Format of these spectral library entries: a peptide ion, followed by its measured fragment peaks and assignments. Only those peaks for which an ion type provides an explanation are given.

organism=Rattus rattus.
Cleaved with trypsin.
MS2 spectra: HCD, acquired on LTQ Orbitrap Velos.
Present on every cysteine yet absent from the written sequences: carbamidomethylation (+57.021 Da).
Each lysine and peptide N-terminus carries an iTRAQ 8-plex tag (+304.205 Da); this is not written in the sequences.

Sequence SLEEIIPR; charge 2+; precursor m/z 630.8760
BEGIN PEAKS
    102.055; 29 "imm. E"
    112.087; 23 "imm. R-NH3"
    157.107; 5 "y1-H2O"
    158.092; 41 "y1-NH3"
    175.119; 99 "y1"
    254.162; 8 "y2-H2O"
    255.146; 100 "y2-NH3"
    272.172; 84 "y2"
    305.208; 8 "tag ion"
    354.166; 11 "internal LEE-H2O"
    364.247; 4 "a1"
    368.231; 5 "y3-NH3"
    372.177; 33 "internal LEE"
    385.257; 12 "y3"
    392.242; 37 "b1"
    477.330; 10 "a2"
    487.315; 11 "b2-H2O"
    498.339; 19 "y4"
    505.325; 23 "b2"
    606.371; 10 "a3"
    609.361; 4 "y5-H2O"
    616.360; 4 "b3-H2O"
    627.383; 14 "y5"
    634.368; 45 "b3"
    735.413; 8 "a4"
    763.410; 20 "b4"
END PEAKS
Estimated probability: 0.99